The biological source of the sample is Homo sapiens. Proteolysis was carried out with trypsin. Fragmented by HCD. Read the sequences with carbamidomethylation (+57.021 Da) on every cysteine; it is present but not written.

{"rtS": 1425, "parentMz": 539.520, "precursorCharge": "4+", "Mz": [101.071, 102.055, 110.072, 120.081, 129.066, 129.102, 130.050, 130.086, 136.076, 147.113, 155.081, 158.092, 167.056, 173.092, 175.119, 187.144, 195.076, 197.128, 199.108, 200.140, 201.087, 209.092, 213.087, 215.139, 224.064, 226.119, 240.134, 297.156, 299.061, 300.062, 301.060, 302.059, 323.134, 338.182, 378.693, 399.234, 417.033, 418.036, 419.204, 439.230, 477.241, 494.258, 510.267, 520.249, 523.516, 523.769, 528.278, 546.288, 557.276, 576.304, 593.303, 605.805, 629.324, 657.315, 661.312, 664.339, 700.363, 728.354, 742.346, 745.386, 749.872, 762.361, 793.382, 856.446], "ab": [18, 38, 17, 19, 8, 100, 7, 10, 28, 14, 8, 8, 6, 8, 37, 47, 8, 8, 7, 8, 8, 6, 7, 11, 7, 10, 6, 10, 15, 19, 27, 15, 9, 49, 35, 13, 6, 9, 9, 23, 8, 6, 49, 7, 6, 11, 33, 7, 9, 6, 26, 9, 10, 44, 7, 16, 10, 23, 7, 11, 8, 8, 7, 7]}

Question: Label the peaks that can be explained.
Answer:
175.119,y1
338.182,y2
439.230,y3
510.267,y4
399.234,b3
528.278,b4
657.315,b5
728.354,b6
856.446,b7
749.872,b13 2+
158.092,y1-NH3
593.303,y5-CH4SO
664.339,y6-CH4SO
793.382,y7-CH4SO
477.241,b8-NH3 2+
576.304,b10-H2O 2+
629.324,a5
700.363,a6
523.516,prec-CH4SO 4+
102.055,E immonium
136.076,Y immonium
523.769,prec-CH4SO 4+ M+1

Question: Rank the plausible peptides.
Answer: RLEEEAKNKAEEAM(ox)ATYR (99%)

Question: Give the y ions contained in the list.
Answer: y1, y2, y3 and y4.

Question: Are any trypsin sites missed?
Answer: It contains 3, located after R1, K7 and K9.

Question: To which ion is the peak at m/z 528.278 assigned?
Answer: The signal at m/z 528.278 is annotated b4: the first 4 residues (RLEE), charge 1+.